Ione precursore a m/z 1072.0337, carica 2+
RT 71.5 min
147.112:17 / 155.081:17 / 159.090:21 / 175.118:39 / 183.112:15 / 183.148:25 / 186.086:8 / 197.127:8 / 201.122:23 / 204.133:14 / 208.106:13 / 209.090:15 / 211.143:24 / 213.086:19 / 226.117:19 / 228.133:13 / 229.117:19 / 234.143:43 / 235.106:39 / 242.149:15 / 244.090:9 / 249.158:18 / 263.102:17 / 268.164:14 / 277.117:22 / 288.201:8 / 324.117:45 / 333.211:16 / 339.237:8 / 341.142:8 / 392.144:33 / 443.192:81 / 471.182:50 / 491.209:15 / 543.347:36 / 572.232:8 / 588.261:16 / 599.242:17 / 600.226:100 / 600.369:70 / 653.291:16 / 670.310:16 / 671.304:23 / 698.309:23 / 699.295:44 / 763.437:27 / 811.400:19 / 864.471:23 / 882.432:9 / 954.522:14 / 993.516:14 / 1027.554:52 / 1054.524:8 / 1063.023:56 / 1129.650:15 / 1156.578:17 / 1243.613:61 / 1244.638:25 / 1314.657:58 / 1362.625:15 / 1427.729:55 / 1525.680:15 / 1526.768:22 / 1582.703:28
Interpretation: QPDFEVLASYETYGPLVSK
Match probability: 99%
Error: +0.3 ppm
Backbone bonds with an ion: 14 of 18
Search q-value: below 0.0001
Taxon: Phaeodactylum tricornutum
Observed mass: 2142.053 Da
Peak annotations:
mz,ion
147.112,y1
155.081,GP internal
183.148,PL-CO internal
201.122,EV-CO internal
208.106,b2-H2O
209.090,b2-NH3
211.143,PL internal
213.086,PD internal
226.117,b2
229.117,EV internal
234.143,y2
235.106,DF-CO internal
263.102,DF internal
268.164,GPL internal
277.117,FE internal
324.117,b3-NH3
333.211,y3
341.142,b3
392.144,DFE internal
471.182,b4-NH3
491.209,DFEV internal
543.347,y5
588.261,PDFEV internal
599.242,b5-H2O
600.226,b5-NH3
600.369,y6
698.309,b6-H2O
699.295,b6-NH3
763.437,y7
811.400,b7-H2O
864.471,y8
882.432,b8-H2O
993.516,y9
1063.023,p-H2O^2
1156.578,y10
1243.613,y11
1314.657,y12
1362.625,b12-H2O
1427.729,y13
1525.680,b13-H2O
1582.703,b14-H2O

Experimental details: The sample derives from Phaeodactylum tricornutum. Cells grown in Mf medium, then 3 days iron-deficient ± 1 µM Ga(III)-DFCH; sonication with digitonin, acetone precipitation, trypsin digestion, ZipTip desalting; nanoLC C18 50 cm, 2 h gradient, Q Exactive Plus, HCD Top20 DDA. Experimental condition: material: cells. Proteolysis: trypsin. The data come from Q Exactive Plus.